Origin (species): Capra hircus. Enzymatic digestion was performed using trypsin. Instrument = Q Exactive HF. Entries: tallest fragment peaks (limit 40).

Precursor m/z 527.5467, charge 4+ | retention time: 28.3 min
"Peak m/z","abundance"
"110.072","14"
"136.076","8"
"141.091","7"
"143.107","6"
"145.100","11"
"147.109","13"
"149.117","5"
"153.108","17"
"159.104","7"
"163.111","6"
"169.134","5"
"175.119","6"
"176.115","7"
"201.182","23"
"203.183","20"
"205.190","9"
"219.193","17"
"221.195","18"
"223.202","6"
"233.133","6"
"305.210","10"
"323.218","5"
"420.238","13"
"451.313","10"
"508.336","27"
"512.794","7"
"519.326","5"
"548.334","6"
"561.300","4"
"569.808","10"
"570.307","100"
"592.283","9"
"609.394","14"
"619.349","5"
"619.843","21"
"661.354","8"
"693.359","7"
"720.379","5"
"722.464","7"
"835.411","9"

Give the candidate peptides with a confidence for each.
[+304.2054]-DGDK[+304.2054]DVM[+15.9949]ITGK[+304.2054] 0.99

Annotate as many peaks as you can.
b5 2+ 570.307
y2 508.336
b6 2+ 619.843
b1 420.238
y1 451.313
whole tag 305.210
b3 592.283
b7 2+ 693.359
b4 2+ 512.794
y4 722.464
internal-DK[+304.2054] 548.334
internal-GDK[+304.2054]D 720.379
b5-H2O 2+ 561.300

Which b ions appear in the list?
b1, b3, b4, b5, b6 and b7.

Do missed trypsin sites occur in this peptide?
1 in total, after K4.

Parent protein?
Uncharacterized protein (LOC108633277, A0A452EKQ2), residues 63 to 73; it is shared, with other genes numbering 1.

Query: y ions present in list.
y1, y2 and y4.